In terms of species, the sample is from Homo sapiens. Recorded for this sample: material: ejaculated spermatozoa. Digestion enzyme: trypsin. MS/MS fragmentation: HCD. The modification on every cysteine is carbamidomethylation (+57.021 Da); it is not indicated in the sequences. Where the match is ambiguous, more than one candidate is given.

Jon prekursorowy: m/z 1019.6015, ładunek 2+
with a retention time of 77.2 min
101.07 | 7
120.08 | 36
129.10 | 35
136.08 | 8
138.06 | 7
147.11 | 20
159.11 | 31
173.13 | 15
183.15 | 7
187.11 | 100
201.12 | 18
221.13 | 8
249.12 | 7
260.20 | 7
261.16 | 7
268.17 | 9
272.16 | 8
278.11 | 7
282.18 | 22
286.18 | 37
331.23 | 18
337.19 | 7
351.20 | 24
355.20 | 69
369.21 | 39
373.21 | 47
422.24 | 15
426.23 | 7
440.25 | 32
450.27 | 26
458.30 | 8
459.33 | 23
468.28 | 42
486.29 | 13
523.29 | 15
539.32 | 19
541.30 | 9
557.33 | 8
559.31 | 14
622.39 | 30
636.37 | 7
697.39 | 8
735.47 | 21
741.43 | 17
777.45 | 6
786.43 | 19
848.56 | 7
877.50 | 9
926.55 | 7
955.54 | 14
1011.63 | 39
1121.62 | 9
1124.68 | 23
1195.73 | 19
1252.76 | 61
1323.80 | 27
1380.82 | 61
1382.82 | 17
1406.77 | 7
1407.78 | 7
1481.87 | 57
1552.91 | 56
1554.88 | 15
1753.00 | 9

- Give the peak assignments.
  y1 +K (147.11), y2 +I (260.20), y3 +A (331.23), y4 +K (459.33), y5 +Y (622.39), y6 +L (735.47), y7 +L (848.56), y8 +Y (1011.63), y11 +GAI (1252.76), y12 +A (1323.80), y13 +G (1380.82), y14 +T (1481.87), y14++ (741.43), y15 +A (1552.91), y18++ +VSL (926.55), b2 +SV (187.11), b3 +V (286.18), b4 +S (373.21), b5 +L (486.29), b6 +A (557.33), b9 +TGA (786.43), y1-H2O (129.10), b3-H2O (268.17), b4-H2O (355.20), b5-H2O (468.28), b6-H2O (539.32), b8-H2O (697.39), a2 (159.11), int(SL-CO) (173.13), int(SL) (201.12), int(SLA) (272.16), imm. Y (136.08)

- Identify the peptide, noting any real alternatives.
  SVVSLATGAGAIYLLYKAIK (0.99)

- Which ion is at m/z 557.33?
  The ion b6 gives the peak at m/z 557.33; it corresponds to the first 6 residues (SVVSLA), charge 1+.

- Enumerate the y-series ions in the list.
  y1, y2, y3, y4, y5, y6, y7, y8, y11, y12, y13, y14, y15 and y18.